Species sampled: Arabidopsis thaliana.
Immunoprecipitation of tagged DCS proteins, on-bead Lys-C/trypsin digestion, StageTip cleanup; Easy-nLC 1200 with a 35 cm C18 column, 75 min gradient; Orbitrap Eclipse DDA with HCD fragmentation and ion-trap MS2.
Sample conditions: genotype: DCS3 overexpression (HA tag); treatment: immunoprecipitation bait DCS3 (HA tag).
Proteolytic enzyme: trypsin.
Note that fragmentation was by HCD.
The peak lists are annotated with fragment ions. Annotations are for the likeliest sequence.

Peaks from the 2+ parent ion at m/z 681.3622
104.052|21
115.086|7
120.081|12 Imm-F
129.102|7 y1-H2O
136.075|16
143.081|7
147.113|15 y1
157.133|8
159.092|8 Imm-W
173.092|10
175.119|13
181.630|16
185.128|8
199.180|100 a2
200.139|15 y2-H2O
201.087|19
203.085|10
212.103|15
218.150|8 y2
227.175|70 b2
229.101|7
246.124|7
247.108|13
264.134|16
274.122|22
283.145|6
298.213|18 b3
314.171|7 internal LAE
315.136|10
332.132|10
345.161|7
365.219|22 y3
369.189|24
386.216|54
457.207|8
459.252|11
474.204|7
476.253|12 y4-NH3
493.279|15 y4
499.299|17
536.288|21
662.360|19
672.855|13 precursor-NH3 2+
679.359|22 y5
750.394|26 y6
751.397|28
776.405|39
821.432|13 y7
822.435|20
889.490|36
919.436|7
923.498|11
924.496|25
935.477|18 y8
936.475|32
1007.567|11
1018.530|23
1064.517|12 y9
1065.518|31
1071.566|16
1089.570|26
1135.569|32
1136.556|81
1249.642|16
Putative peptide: ILAENAAWQFAK (almost certain, 99%)
PTMs: none
Precursor mass error: -3.0 ppm
Matched intensity: 33%
Cleavages seen: 10 of 11
Measured neutral mass: 1360.710 Da
Residues the ladder does not order: none